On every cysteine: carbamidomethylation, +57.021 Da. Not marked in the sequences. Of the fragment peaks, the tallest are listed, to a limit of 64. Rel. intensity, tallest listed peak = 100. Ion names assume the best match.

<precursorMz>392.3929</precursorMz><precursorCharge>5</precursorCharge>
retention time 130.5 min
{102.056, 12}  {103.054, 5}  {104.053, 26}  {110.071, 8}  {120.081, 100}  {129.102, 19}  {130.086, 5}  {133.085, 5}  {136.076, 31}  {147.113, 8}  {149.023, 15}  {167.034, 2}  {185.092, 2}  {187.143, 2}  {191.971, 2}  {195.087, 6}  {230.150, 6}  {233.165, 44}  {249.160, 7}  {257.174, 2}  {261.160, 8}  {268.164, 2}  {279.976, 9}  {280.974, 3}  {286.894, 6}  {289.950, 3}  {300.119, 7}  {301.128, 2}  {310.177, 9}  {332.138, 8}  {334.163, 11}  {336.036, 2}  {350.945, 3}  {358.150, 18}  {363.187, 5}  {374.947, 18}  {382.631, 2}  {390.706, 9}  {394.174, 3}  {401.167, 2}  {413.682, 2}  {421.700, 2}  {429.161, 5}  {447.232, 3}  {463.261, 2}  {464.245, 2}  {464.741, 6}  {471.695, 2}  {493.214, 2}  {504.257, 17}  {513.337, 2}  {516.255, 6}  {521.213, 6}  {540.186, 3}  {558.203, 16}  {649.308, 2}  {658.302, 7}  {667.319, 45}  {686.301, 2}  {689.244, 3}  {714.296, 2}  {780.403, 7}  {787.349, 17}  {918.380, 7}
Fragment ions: 102.056 -> immonium E | 104.053 -> immonium M | 110.071 -> immonium H | 120.081 -> immonium F | 129.102 -> y1-H2O | 130.086 -> y1-NH3 | 136.076 -> immonium Y | 147.113 -> y1 | 185.092 -> int PS | 195.087 -> int GH | 230.150 -> b2 | 233.165 -> int LF-CO | 261.160 -> int LF | 300.119 -> int PSD | 301.128 -> int HY | 310.177 -> y2 | 334.163 -> y5^2+ | 358.150 -> int YGH | 390.706 -> y6^2+ | 394.174 -> b7^2+ | 429.161 -> int PSDE | 447.232 -> y3 | 464.245 -> y7^2+ | 504.257 -> y4 | 521.213 -> int YGHY | 558.203 -> int PSDEE | 658.302 -> b6 | 667.319 -> y5 | 689.244 -> int PSDEEM | 780.403 -> y6 | 787.349 -> b7 | 918.380 -> b8
First choice: TKPSDEEMLFIYGHYK
Confidence: 99%
Chemical formula: C90H132N20O27S
Monoisotopic mass: 1956.9292 Da
Backbone bonds with an ion: 11 of 15
Protein: Acyl-CoA-binding protein (DBI, P07108)
Position in protein: 18-33
Taxon: Homo sapiens
Order not fixed by the main ion series: T1-K2, P3-E6

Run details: The sample material stems from Homo sapiens. Experimental condition: material: colorectal tissue, microdissected cells (FFPE); clinical group: cancer. The protease here was trypsin. The fragments were produced by HCD.